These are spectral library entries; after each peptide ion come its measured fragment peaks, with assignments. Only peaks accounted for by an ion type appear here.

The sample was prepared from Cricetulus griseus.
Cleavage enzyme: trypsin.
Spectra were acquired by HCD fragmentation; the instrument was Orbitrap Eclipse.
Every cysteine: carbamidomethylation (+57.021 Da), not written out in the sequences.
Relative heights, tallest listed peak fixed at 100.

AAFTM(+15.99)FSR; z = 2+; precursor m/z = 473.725
(115.086) 41 "a(2)", (120.080) 100 "immonium F"
(143.081) 33 "b(2)", (175.119) 21 "y(1)"
(221.129) 11 "internal FT-CO", (249.123) 11 "internal FT"
(262.150) 6 "y(2)", (329.153) 6 "y(5)^2"
(393.683) 16 "y(6)-H2O^2", (402.690) 13 "y(6)^2"
(409.220) 17 "y(3)", (429.202) 8 "y(7)-H2O^2"
(492.256) 10 "y(4)-CH4SO", (556.256) 22 "y(4)"
(593.306) 29 "y(5)-CH4SO", (657.301) 45 "y(5)"
(740.367) 25 "y(6)-CH4SO", (804.364) 29 "y(6)"
Certainty: 99%

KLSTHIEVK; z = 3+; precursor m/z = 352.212
(110.071) 23 "immonium H", (129.102) 100 "y(1)-H2O"
(130.086) 24 "y(1)-NH3", (147.112) 39 "y(1)"
(246.181) 14 "y(2)", (346.536) 47 "parent-NH3^3"
(363.709) 16 "y(6)^2", (396.715) 10 "b(7)-NH3^2"
(405.228) 9 "b(7)^2", (407.225) 14 "y(7)^2"
(463.771) 13 "y(8)^2", (488.309) 8 "y(4)"
(550.296) 8 "b(5)-NH3", (567.321) 6 "b(5)"
(813.438) 6 "y(7)"
Certainty: 99%

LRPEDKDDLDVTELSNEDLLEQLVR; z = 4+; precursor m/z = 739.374
(270.192) 16 "b(2)", (274.188) 26 "y(2)"
(387.273) 17 "y(3)", (515.325) 34 "y(4)"
(599.292) 20 "b(10)^2", (644.370) 100 "y(5)"
(648.826) 17 "b(11)^2", (657.313) 22 "b(17)^3"
(757.456) 86 "y(6)", (763.866) 29 "b(13)^2"
(820.412) 20 "b(14)^2", (863.930) 14 "b(15)^2"
(870.538) 22 "y(7)", (985.572) 35 "y(8)"
(1042.984) 77 "b(18)^2"
Certainty: 99%